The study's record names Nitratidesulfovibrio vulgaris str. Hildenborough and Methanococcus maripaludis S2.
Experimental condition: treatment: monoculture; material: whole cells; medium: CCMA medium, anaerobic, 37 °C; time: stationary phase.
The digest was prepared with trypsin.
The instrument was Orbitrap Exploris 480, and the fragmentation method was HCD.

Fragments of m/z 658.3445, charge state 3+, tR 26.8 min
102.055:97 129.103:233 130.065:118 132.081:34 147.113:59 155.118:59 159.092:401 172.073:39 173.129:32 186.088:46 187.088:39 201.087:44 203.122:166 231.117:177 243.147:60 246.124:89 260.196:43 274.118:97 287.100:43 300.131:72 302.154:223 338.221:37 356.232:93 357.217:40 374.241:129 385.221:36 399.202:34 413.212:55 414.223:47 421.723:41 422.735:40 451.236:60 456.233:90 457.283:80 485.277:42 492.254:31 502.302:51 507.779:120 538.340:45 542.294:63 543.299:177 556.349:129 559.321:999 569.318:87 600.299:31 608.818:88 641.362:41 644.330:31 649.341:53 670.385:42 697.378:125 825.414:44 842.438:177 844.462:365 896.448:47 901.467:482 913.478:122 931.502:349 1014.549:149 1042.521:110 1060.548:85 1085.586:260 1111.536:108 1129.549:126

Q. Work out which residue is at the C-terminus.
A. Lysine, i.e. K.

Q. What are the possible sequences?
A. GGKITVNGDAESWVGQNLK
Certainty: 0.99

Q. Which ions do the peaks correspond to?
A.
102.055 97 E immonium
129.103 233 y1-H2O
130.065 118 unassigned
132.081 34 unassigned
147.113 59 y1
155.118 59 unassigned
159.092 401 W immonium
172.073 39 int. NG
173.129 32 unassigned
186.088 46 int. GQ
187.088 39 unassigned
201.087 44 int. AE
203.122 166 unassigned
231.117 177 unassigned
243.147 60 b3
246.124 89 int. SW-CO
260.196 43 y2
274.118 97 int. SW
287.100 43 int. NGD
300.131 72 int. GQN
302.154 223 unassigned
338.221 37 b4-H2O
356.232 93 b4
357.217 40 y3-NH3
374.241 129 y3
385.221 36 unassigned
399.202 34 int. VGQN
413.212 55 b9-NH3^2
414.223 47 y7-NH3^2
421.723 41 b9^2
422.735 40 y7^2
451.236 60 unassigned
456.233 90 unassigned
457.283 80 b5
485.277 42 y4-NH3
492.254 31 unassigned
502.302 51 y4
507.779 120 unassigned
538.340 45 b6-H2O
542.294 63 y5-NH3
543.299 177 unassigned
556.349 129 b6
559.321 999 y5
569.318 87 unassigned
600.299 31 unassigned
608.818 88 unassigned
641.362 41 y6-NH3
644.330 31 unassigned
649.341 53 unassigned
670.385 42 b7
697.378 125 unassigned
825.414 44 b9-NH3
842.438 177 b9
844.462 365 y7
896.448 47 b10-NH3
901.467 482 unassigned
913.478 122 b10
931.502 349 y8
1014.549 149 unassigned
1042.521 110 b11
1060.548 85 y9
1085.586 260 unassigned
1111.536 108 b12-H2O
1129.549 126 b12
Probably mixed in: VMALGFQLSHGR (2+), giving b2 231.12, b3 302.15, y4 456.23, y5 569.32, y6 697.38, y8 901.47, y9 1014.55, y10 1085.59